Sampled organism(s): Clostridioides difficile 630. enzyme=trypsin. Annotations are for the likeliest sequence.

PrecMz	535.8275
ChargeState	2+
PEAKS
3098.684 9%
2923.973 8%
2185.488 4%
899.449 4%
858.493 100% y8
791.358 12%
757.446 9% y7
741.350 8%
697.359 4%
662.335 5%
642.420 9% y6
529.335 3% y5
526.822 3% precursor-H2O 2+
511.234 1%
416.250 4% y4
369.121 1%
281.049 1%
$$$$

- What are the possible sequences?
    IVTDIIPATK, 0.99

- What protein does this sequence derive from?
  Multifunctional fusion protein (msrAB, Q185V3), residues 128 to 137.

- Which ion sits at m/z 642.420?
  The ion observed at m/z 642.420 is y6. It represents the last 6 residues (IIPATK), charge 1+.